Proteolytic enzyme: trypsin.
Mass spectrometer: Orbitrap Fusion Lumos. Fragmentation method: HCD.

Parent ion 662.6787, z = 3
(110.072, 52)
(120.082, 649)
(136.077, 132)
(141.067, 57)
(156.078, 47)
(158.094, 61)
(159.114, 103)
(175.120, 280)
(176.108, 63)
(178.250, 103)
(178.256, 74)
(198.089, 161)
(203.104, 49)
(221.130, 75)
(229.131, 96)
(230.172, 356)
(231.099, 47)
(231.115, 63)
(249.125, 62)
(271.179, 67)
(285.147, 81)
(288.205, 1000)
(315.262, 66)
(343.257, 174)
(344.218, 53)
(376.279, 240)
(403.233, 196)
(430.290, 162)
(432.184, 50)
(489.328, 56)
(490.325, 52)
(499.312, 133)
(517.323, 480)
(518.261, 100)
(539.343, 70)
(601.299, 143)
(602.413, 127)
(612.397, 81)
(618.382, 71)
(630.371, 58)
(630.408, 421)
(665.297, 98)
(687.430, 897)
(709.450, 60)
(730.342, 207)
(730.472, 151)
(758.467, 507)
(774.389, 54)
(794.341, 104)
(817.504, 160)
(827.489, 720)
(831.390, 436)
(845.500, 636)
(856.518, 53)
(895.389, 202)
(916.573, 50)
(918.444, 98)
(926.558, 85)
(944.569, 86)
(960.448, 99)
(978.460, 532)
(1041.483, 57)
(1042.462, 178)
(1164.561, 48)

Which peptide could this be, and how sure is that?
[TMT6plex]-LSSLGASVFTEM[Oxidation]DDLR
Confidence: 99%

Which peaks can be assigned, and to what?
imm(F) (120.082), y1-NH3 (158.094), y1 (175.120), internal TE-CO (203.104), internal FT-CO (221.130), whole tag (230.172), internal TE (231.099), internal FT-H2O (231.115), internal FT (249.125), y2-NH3 (271.179), y2 (288.205), a1 (315.262), b1 (343.257), y3 (403.233), b2 (430.290), a3 (489.328), b3-H2O (499.312), b3 (517.323), y4 (518.261), y5-CH4SO (601.299), a4 (602.413), b4-H2O (612.397), b4 (630.408), y5 (665.297), b5 (687.430), y6-CH4SO (730.342), a6 (730.472), b6 (758.467), y6 (794.341), a7 (817.504), b7-H2O (827.489), y7-CH4SO (831.390), b7 (845.500), y7 (895.389), a8 (916.573), b8-H2O (926.558), b8 (944.569), y8-CH4SO (978.460), y8 (1042.462), y10-CH4SO (1164.561)

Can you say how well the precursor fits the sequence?
The calculated m/z comes out at 662.6732, for an error of +8.3 ppm.

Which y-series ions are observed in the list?
y1, y2, y3, y4, y5, y6, y7 and y8.

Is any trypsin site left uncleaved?
Count: 0.

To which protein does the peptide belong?
Aminotransferase class I and II (Dhaf_3098, B8G060), residues 6 to 21.